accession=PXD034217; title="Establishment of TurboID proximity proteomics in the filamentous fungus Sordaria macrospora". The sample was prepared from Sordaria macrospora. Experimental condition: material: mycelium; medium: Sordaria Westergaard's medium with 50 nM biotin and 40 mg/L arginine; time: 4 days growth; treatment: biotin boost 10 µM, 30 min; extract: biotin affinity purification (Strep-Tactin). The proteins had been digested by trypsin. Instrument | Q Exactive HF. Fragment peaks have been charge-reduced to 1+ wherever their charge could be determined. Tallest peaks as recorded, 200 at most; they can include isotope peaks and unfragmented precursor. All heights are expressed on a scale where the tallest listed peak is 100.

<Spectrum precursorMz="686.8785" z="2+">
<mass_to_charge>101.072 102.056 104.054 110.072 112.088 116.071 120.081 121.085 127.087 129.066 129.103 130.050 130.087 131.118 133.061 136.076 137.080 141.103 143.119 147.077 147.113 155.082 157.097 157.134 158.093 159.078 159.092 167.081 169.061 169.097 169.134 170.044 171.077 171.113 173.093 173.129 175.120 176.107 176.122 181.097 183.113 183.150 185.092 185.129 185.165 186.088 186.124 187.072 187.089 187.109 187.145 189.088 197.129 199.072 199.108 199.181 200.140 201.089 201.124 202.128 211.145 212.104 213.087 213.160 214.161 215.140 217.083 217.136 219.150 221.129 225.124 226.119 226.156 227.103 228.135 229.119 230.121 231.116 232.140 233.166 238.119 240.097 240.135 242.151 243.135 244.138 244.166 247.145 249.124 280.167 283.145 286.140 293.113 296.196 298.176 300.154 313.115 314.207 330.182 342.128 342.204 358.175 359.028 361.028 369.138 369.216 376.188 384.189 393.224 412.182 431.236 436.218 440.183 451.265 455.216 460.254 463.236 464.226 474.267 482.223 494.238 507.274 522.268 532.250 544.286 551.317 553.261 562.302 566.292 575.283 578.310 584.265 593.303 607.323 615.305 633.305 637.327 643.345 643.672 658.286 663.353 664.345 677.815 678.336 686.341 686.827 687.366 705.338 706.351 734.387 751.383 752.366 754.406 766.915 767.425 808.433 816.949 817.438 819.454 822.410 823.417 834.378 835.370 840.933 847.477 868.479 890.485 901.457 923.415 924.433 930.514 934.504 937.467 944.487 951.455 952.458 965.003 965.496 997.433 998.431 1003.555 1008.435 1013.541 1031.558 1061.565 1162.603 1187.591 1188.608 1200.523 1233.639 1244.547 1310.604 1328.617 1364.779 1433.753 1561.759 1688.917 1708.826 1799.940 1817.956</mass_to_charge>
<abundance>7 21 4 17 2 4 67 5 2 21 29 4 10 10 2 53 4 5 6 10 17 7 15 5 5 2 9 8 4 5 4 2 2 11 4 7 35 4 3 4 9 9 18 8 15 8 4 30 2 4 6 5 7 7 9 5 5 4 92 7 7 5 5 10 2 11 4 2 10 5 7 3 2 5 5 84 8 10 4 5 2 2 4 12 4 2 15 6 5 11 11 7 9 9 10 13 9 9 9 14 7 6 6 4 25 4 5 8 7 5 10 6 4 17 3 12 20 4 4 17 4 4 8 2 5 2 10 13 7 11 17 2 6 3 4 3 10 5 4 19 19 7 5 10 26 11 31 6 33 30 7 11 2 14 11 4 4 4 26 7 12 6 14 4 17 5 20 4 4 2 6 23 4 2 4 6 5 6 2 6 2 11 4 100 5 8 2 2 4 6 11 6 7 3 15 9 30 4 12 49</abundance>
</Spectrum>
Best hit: DILPSLATVGQMK
Conf.: 0.99
Not ruled out: n/a
Modified residues: none
Formula: C60H105N15O19S
Theoretical neutral mass: 1371.7432 Da
Share of listed intensity explained: 26%
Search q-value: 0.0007
Precursor neutral mass: 1371.742 Da
Stretches of unproven order: D1-I2, G10-M12
Ion assignments:
ion	m/z
immonium Q	101.072
immonium M	104.054
y1-H2O	129.103
y1-NH3	130.087
y1	147.113
a2	201.124
a2 M+1	202.128
b2	229.119
b2 M+1	230.121
int. LPS-H2O	280.167
int. LPS	298.176
a3	314.207
b3	342.204
int. PSLA	369.216
y4	463.236
y10-H2O++	507.274
y5	562.302
y6	663.353
y7	734.387
y8	847.477
y9	934.504
y10-H2O	1013.541
y10	1031.558